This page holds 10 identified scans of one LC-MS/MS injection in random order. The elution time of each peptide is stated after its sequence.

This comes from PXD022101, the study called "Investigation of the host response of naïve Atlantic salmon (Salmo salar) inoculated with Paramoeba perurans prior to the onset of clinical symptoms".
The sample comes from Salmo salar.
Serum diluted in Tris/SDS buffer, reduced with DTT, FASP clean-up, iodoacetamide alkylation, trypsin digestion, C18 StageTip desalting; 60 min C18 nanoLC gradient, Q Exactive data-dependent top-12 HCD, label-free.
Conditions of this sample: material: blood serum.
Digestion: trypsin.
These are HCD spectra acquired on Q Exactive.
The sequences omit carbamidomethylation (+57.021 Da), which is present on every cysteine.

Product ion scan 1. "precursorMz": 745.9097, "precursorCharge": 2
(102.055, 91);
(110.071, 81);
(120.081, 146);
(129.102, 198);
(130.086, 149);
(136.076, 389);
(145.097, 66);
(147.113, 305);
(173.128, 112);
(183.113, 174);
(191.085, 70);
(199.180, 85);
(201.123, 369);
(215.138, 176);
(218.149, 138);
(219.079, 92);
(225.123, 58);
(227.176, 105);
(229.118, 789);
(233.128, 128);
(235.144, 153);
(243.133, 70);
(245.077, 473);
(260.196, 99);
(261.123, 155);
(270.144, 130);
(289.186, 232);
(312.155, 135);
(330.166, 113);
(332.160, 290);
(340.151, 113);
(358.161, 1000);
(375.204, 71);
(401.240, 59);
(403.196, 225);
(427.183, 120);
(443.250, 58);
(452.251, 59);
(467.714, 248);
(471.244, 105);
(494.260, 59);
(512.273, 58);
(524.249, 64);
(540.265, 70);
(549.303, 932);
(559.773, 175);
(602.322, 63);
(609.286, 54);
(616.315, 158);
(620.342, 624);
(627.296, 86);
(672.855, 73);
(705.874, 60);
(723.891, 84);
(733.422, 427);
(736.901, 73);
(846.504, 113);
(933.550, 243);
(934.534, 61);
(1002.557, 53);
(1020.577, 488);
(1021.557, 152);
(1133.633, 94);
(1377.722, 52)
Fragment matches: 147.113 y(1), 218.149 y(2), 289.186 y(3), 452.251 y(4), 549.303 y(5), 620.342 y(6), 733.422 y(7), 846.504 y(8), 1020.577 y(10), 1377.722 y(13), 229.118 b(2), 358.161 b(3), 471.244 b(4), 129.102 y(1)-H2O, 130.086 y(1)-NH3, 1002.557 y(10)-H2O, 340.151 b(3)-H2O, 540.265 b(5)-H2O, 627.296 b(6)-H2O, 1021.557 b(10)-H2O, 201.123 a(2), 330.166 a(3), 443.250 a(4), 736.901 parent-H2O++, 199.180 internal-LI-CO, 215.138 internal-EL-CO, 225.123 internal-EL-H2O, 227.176 internal-LI, 233.128 internal-PY-CO, 243.133 internal-EL, 245.077 internal-DE, 261.123 internal-PY, 332.160 internal-APY, 401.240 internal-LSSL, 403.196 internal-APYA, 102.055 E immonium, 136.076 Y immonium
First choice: IDELSSLIAPYAAK 0.99
Recorded at 46.5 min

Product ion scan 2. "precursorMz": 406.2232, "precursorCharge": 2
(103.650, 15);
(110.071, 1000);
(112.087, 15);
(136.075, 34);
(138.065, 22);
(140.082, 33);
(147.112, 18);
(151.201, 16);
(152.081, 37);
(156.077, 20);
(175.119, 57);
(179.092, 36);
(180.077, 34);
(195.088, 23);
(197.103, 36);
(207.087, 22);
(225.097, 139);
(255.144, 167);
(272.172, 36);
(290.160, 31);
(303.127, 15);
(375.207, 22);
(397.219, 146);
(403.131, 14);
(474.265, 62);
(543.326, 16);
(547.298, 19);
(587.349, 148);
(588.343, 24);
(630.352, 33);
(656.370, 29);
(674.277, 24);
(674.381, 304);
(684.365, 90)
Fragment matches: 175.119 y(1), 272.172 y(2), 474.265 y(4), 587.349 y(5), 674.381 y(6), 225.097 b(2), 255.144 y(2)-NH3, 656.370 y(6)-H2O, 207.087 b(2)-H2O, 197.103 a(2), 397.219 parent-H2O++, 110.071 H immonium, 112.087 R-NH3 immonium
First choice: HSLTTPR 0.98
Recorded at 8.9 min

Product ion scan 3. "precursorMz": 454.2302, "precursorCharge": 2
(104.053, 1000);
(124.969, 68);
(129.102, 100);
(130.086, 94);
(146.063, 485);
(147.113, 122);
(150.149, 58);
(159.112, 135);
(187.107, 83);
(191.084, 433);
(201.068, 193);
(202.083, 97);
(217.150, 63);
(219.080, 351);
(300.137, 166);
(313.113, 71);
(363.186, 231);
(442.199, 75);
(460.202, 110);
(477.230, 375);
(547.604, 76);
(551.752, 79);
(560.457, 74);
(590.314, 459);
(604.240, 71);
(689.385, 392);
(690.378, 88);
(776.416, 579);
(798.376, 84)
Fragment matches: 147.113 y(1), 363.186 y(3), 477.230 y(4), 590.314 y(5), 689.385 y(6), 776.416 y(7), 219.080 b(2), 129.102 y(1)-H2O, 130.086 y(1)-NH3, 460.202 y(4)-NH3, 201.068 b(2)-H2O, 300.137 b(3)-H2O, 191.084 a(2), 159.112 internal-SV-CO, 187.107 internal-SV, 202.083 internal-NS, 104.053 M immonium
First choice: MSVINSEK 0.99
Recorded at 15.1 min

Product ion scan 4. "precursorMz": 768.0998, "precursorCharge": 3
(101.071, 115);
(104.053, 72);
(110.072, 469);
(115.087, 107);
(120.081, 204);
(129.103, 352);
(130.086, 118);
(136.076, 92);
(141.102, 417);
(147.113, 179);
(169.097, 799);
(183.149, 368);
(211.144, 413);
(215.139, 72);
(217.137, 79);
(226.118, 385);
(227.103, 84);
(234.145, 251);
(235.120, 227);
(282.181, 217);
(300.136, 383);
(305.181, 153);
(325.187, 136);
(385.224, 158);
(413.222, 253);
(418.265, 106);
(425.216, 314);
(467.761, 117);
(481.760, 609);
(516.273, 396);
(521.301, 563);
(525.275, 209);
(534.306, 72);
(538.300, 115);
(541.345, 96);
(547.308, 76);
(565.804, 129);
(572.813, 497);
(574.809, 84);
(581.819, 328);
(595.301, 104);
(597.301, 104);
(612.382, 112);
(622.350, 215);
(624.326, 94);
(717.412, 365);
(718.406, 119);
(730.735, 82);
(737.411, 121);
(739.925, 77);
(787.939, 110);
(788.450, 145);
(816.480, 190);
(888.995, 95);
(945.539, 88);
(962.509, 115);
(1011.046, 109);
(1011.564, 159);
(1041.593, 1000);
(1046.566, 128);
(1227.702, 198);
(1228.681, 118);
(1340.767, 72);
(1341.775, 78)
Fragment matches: 147.113 y(1), 234.145 y(2), 305.181 y(3), 418.265 y(4), 547.308 y(5), 717.412 y(7), 816.480 y(8), 1041.593 y(10), 521.301 y(10)++, 1227.702 y(12), 1340.767 y(13), 787.939 y(15)++, 888.995 y(17)++, 945.539 y(18)++, 1011.046 y(19)++, 1046.566 y(20)++, 211.144 b(2), 282.181 b(3), 413.222 b(4), 962.509 b(9), 481.760 b(9)++, 538.300 b(10)++, 581.819 b(11)++, 129.103 y(1)-H2O, 130.086 y(1)-NH3, 572.813 b(11)-H2O++, 622.350 b(12)-H2O++, 183.149 a(2), 385.224 a(4), 141.102 internal-PA-CO, 169.097 internal-PA, 215.139 internal-LT, 226.118 internal-PQ, 235.120 internal-PH, 300.136 internal-PAM, 325.187 internal-VPQ, 534.306 internal-PHLSV, 101.071 Q immonium, 104.053 M immonium, 110.072 H immonium, 1341.775 y(13) isotope
First choice: IPAMLTTPHLSVPQVGLELASK 0.99
Recorded at 48.3 min

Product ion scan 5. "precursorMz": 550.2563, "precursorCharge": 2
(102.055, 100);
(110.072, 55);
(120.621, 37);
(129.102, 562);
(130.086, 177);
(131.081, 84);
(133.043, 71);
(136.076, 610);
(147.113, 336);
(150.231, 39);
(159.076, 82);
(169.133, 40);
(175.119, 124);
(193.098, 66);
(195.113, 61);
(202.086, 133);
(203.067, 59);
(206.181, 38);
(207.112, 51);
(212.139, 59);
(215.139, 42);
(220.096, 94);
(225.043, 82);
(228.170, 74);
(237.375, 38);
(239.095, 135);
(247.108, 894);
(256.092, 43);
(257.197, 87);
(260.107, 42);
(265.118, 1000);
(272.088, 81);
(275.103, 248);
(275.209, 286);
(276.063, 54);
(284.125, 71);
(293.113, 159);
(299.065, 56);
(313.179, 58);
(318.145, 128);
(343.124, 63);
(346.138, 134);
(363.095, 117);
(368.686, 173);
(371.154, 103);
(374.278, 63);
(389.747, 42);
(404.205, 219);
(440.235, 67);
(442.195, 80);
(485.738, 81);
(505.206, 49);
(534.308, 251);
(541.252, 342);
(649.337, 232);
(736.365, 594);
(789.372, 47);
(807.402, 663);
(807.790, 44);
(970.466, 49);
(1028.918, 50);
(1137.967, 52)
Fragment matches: 147.113 y(1), 275.209 y(2), 374.278 y(3), 534.308 y(4), 649.337 y(5), 736.365 y(6), 368.686 y(6)++, 807.402 y(7), 404.205 y(7)++, 970.466 y(8), 485.738 y(8)++, 293.113 b(2), 129.102 y(1)-H2O, 130.086 y(1)-NH3, 257.197 y(2)-H2O, 275.103 b(2)-H2O, 346.138 b(3)-H2O, 102.055 a(1), 265.118 a(2), 541.252 parent-H2O++, 131.081 internal-AS-CO, 159.076 internal-AS, 203.067 internal-SD, 228.170 internal-VK, 260.107 internal-CV, 276.063 internal-DC, 363.095 internal-SDC, 133.043 C(cam) immonium, 136.076 Y immonium
First choice: EYASDCVKK 0.99
Recorded at 9.3 min

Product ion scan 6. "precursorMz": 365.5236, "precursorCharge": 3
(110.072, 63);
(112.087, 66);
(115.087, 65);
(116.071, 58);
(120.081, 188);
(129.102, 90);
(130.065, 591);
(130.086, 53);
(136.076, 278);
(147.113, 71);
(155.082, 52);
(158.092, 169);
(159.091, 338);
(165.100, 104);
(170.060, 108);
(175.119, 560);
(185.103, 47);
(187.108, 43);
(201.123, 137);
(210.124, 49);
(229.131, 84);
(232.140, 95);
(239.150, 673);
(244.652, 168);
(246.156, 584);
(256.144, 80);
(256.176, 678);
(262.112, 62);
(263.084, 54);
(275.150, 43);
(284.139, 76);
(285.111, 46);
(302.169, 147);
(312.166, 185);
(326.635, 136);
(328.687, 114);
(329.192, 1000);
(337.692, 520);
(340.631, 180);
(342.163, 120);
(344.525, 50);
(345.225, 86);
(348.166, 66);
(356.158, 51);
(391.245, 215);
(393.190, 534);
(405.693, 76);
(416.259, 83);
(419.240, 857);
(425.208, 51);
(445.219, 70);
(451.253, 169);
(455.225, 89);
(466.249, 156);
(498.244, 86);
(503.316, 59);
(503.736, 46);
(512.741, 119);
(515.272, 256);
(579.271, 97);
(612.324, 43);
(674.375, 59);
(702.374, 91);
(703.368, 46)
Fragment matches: 175.119 y(1), 246.156 y(2), 393.190 y(3), 579.271 y(4), 498.244 y(7)++, 256.176 b(2), 419.240 b(3), 210.124 b(3)++, 702.374 b(5), 425.208 b(6)++, 158.092 y(1)-NH3, 229.131 y(2)-NH3, 329.192 y(3)-CH4SO, 515.272 y(4)-CH4SO, 612.324 y(5)-CH4SO, 466.249 y(7)-CH4SO++, 239.150 b(2)-NH3, 120.081 b(2)-NH3++, 391.245 a(3), 674.375 a(5), 256.144 internal-PW-CO, 284.139 internal-PW, 112.087 R-NH3 immonium, 136.076 Y immonium, 159.091 W immonium
First choice: VRYPWM[+15.9949]AR 0.99
Recorded at 24.6 min

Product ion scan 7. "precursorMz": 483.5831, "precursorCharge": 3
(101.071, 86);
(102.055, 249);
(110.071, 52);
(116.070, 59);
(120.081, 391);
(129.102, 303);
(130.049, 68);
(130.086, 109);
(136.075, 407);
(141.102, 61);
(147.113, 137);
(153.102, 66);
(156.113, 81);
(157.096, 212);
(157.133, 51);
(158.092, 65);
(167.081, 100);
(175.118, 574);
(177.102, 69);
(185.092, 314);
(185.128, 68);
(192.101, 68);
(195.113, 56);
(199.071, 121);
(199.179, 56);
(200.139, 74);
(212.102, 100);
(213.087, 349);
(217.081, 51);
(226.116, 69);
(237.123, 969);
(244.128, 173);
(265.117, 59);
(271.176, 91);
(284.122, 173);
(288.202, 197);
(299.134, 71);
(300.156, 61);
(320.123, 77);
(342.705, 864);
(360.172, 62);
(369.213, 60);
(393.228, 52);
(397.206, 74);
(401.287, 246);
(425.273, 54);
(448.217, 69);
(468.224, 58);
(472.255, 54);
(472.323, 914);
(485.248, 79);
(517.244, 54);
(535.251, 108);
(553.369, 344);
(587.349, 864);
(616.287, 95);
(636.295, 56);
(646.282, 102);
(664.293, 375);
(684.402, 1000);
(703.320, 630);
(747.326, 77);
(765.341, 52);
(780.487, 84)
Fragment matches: 175.118 y(1), 288.202 y(2), 401.287 y(3), 472.323 y(4), 587.349 y(5), 684.402 y(6), 342.705 y(6)++, 393.228 y(7)++, 244.128 b(2), 448.217 b(4), 535.251 b(5), 664.293 b(6), 765.341 b(7), 158.092 y(1)-NH3, 271.176 y(2)-NH3, 226.116 b(2)-H2O, 284.122 b(3)-NH3, 517.244 b(5)-H2O, 646.282 b(6)-H2O, 747.326 b(7)-H2O, 636.295 a(6), 157.133 internal-AL-CO, 185.092 internal-PD-CO, 185.128 internal-AL, 199.071 internal-SE-H2O, 213.087 internal-PD, 217.081 internal-SE, 300.156 internal-DAL, 320.123 internal-DGF, 397.206 internal-PDAL, 102.055 E immonium, 120.081 F immonium
First choice: KDGFSETPDALIR 0.99
Recorded at 29.9 min

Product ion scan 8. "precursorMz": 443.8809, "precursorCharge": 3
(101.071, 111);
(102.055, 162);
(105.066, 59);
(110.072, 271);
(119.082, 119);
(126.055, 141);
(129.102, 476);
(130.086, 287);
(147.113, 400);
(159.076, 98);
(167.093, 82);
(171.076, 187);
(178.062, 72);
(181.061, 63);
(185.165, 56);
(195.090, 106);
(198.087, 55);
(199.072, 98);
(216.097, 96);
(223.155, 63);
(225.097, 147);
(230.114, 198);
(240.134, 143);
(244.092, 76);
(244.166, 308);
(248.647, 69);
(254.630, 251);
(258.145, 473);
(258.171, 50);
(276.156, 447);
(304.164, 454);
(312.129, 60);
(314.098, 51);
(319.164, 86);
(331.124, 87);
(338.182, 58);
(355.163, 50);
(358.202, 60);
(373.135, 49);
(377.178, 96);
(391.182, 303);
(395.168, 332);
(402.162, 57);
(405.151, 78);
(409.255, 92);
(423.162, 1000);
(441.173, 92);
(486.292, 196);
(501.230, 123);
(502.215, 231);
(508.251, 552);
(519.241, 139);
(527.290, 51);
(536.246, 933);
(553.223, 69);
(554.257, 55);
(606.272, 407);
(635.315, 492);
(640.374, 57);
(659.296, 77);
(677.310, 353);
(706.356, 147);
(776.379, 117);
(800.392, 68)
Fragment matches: 147.113 y(1), 276.156 y(2), 391.182 y(3), 519.241 y(4), 606.272 y(5), 677.310 y(6), 776.379 y(7), 441.173 b(4), 554.257 b(5), 129.102 y(1)-H2O, 130.086 y(1)-NH3, 258.145 y(2)-H2O, 501.230 y(4)-H2O, 502.215 y(4)-NH3, 659.296 y(6)-H2O, 199.072 b(2)-H2O, 423.162 b(4)-H2O, 536.246 b(5)-H2O, 635.315 b(6)-H2O, 706.356 b(7)-H2O, 102.055 a(1), 159.076 internal-AS, 198.087 internal-SQ-H2O, 216.097 internal-SQ, 225.097 internal-SH, 244.092 internal-QD, 312.129 internal-SSH, 331.124 internal-SQD, 338.182 internal-SHI, 373.135 internal-QDE, 402.162 internal-ASQD, 101.071 Q immonium, 110.072 H immonium
First choice: ESSHIVASQDEK 0.99
Recorded at 9.3 min

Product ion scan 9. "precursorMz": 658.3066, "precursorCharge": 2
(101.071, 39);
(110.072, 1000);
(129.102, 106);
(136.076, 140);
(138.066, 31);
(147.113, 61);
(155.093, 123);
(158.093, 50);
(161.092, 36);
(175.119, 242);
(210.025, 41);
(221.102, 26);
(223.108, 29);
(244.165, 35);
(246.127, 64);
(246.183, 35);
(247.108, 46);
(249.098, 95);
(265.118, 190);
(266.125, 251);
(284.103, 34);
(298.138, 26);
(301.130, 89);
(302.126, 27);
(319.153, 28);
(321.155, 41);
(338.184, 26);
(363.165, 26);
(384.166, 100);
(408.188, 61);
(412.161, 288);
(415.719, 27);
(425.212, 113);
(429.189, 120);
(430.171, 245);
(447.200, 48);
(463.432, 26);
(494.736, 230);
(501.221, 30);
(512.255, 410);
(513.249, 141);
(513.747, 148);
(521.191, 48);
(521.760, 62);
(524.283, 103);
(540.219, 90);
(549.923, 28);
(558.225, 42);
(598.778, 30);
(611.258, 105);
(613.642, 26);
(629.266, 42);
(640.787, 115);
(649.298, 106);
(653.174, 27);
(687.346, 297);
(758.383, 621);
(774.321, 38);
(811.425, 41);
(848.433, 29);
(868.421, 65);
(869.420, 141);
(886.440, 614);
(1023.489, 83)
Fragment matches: 175.119 y(1), 338.184 y(2), 425.212 y(3), 524.283 y(4), 687.346 y(5), 758.383 y(6), 886.440 y(7), 1023.489 y(8), 512.255 y(8)++, 430.171 b(3), 558.225 b(4), 629.266 b(5), 158.093 y(1)-NH3, 321.155 y(2)-NH3, 408.188 y(3)-NH3, 868.421 y(7)-H2O, 869.420 y(7)-NH3, 412.161 b(3)-H2O, 540.219 b(4)-H2O, 611.258 b(5)-H2O, 774.321 b(6)-H2O, 265.118 a(2), 649.298 parent-H2O++, 266.125 internal-HQ, 301.130 internal-YH, 363.165 internal-QAY, 429.189 internal-YHQ, 101.071 Q immonium, 110.072 H immonium, 136.076 Y immonium
First choice: EYHQAYVSYR 0.99
Recorded at 18.6 min

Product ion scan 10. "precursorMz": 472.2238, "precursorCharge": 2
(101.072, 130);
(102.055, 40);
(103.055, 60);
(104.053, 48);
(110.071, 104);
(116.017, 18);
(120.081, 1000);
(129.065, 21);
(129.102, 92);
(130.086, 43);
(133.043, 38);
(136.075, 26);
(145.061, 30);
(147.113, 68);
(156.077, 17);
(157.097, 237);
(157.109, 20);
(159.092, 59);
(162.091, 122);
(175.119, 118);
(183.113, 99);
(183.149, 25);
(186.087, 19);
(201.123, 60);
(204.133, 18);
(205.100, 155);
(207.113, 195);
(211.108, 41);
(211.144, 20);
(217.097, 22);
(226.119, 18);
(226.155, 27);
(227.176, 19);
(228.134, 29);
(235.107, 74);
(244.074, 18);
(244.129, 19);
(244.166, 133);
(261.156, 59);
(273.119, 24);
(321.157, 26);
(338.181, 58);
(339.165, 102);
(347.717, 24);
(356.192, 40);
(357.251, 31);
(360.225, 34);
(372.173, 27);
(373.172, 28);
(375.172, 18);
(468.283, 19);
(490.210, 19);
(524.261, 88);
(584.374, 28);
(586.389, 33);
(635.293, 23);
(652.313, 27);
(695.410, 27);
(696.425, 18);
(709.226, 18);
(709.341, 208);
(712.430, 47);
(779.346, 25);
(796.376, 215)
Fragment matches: 175.119 y(1), 338.181 y(2), 524.261 y(3), 709.341 y(5), 796.376 y(6), 235.107 b(2), 157.109 y(1)-H2O, 321.157 y(2)-NH3, 635.293 y(4)-NH3, 779.346 y(6)-NH3, 217.097 b(2)-H2O, 207.113 a(2), 145.061 internal-SG, 186.087 internal-GQ, 273.119 internal-SGQ, 101.072 Q immonium, 120.081 F immonium, 136.075 Y immonium, 159.092 W immonium
First choice: FSGQWYR 0.99
Recorded at 25.7 min